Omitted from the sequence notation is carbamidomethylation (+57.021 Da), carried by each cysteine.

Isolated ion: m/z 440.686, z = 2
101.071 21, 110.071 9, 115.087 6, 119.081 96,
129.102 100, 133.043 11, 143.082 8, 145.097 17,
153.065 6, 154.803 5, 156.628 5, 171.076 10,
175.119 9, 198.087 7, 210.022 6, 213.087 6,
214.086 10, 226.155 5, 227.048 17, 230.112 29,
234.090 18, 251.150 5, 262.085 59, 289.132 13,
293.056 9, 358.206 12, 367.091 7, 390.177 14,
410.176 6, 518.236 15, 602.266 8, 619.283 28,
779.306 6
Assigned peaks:
b2: 262.085
y2: 230.112
y5: 619.283
a2: 234.090
y4: 518.236
internal TCK: 390.177
y3: 358.206
immonium C(cam): 133.043
y6: 779.306
y2-NH3: 213.087
Leading candidate: TCTCKPN
Conf.: near certain, 99%
Calculated monoisotopic mass: 879.3579 Da
Cleavages seen: 5 of 6
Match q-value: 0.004

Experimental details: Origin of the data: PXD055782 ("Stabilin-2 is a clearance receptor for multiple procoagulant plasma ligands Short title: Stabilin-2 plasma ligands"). Sample from Homo sapiens. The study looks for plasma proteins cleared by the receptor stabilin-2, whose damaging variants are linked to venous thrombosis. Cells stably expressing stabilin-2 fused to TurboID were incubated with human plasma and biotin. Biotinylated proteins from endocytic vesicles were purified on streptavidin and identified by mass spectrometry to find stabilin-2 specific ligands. Conditions of this sample: material: cultured cells incubated with human plasma; treatment: human plasma and biotin (TurboID proximity labeling); extract: streptavidin pull-down of biotinylated proteins. Enzyme: trypsin. The fragmentation method was HCD, and the measurements were made on Q Exactive.